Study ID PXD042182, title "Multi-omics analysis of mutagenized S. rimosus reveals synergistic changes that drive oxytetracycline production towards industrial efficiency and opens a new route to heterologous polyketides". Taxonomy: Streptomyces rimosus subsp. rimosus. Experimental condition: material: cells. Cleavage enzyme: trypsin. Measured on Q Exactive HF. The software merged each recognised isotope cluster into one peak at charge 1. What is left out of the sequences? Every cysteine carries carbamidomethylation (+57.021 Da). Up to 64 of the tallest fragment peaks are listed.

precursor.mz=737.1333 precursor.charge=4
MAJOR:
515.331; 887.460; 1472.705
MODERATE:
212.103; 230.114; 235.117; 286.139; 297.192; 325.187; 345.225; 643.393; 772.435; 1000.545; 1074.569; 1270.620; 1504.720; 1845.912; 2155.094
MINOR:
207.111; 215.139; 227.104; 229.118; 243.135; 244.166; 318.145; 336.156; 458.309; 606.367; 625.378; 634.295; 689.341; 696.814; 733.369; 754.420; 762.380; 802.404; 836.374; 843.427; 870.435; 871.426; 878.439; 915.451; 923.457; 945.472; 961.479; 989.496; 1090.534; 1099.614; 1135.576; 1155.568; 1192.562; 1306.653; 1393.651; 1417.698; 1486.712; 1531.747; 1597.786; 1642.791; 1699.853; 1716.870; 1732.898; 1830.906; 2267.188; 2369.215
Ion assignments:
m/z 345.225: y3 +AVR
m/z 458.309: y4 +I
m/z 515.331: y5 +G
m/z 643.393: y6 +Q
m/z 772.435: y7 +E
m/z 887.460: y8 +D
m/z 1000.545: y9 +L
m/z 1099.614: y10 +V
m/z 1732.898: y16
m/z 2155.094: y20
m/z 2369.215: y22 +TL
m/z 230.114: b3 +GAT
m/z 754.420: y7-H2O
m/z 870.435: y8-NH3
m/z 212.103: b3-H2O
m/z 325.187: b4-H2O
m/z 945.472: b10-H2O
m/z 915.451: b18-NH3++
m/z 215.139: internal TI
m/z 229.118: internal DI
m/z 235.117: internal HP
m/z 286.139: internal LGD
m/z 318.145: internal SFT-H2O
m/z 336.156: internal SFT
m/z 634.295: internal PHDVGQ
ID: GATISFTLGDIHPHDVGQVLDEQGIAVR
Assignment confidence: very likely
Elemental formula: C129H205N37O42
Theoretical neutral mass: 2944.5043 Da
Error: -0.1 ppm
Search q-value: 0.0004
From protein: cysteine desulfurase (csd, A0ABY3Z8R4)
Location: 344-371
Precursor neutral mass: 2944.504 Da
Order taken from the database: G1-T3, I4-F6, T7-L8, G9-H12, P13-Q18, A26-R28